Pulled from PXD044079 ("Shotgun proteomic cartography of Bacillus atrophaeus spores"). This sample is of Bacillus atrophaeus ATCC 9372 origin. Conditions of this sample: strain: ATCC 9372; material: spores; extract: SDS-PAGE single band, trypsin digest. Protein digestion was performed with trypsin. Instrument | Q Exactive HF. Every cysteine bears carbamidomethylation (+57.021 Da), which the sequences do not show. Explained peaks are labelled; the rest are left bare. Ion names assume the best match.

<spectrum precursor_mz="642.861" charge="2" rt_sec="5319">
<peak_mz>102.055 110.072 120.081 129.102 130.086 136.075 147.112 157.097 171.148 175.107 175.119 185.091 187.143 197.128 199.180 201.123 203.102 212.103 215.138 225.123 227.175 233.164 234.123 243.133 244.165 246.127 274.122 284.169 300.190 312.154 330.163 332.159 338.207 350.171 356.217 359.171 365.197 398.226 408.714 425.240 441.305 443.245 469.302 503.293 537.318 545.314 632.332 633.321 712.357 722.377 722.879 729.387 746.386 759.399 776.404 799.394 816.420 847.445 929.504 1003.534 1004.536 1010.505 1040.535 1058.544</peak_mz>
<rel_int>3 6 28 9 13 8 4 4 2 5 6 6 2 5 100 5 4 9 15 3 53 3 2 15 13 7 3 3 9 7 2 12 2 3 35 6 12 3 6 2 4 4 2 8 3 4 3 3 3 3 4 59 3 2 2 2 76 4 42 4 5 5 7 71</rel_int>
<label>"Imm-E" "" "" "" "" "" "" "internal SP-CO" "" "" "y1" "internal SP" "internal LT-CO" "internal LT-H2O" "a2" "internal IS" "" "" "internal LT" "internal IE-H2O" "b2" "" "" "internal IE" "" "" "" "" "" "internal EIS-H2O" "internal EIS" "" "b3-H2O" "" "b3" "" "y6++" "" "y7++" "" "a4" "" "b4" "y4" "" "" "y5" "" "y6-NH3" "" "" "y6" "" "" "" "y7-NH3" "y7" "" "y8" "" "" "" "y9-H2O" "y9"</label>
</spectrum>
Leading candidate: LIEISPENLTR
P(correct): 0.99
Mods: none
Chemical formula: C56H97N15O19
Theoretical neutral mass: 1283.7085 Da
Bond coverage: 7 of 10
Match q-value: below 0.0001
Protein match: Adenosylmethionine-8-amino-7-oxononanoate aminotransferase (bioA, A0ABM5M0F2)
Position in protein: 95-105